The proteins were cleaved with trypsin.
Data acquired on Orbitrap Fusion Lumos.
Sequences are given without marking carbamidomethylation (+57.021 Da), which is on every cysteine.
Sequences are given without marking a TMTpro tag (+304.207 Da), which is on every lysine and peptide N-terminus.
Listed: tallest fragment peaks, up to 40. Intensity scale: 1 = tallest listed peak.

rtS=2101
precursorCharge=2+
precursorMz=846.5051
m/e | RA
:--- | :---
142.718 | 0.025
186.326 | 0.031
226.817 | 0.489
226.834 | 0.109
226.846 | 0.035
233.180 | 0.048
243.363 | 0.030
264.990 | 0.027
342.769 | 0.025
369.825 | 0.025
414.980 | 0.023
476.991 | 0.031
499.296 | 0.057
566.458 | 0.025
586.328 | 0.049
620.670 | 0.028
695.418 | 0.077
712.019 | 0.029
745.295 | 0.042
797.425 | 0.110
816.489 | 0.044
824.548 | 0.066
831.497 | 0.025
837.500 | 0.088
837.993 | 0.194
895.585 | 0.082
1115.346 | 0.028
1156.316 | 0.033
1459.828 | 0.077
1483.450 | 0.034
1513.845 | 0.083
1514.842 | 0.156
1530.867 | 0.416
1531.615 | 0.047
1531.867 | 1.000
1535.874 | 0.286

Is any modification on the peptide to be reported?
Modifications to report: none.

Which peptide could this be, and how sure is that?
1. SKAPNSPVAGR | very strong, 99%

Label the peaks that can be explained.
837.993,parent-NH3^2
797.425,y8
837.500,parent-H2O^2
895.585,b3
695.418,b8^2
824.548,b2
499.296,y5
586.328,y6

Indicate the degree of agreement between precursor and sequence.
The error is -1.1 ppm, given a calculated m/z of 846.5061.

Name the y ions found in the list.
y5, y6 and y8.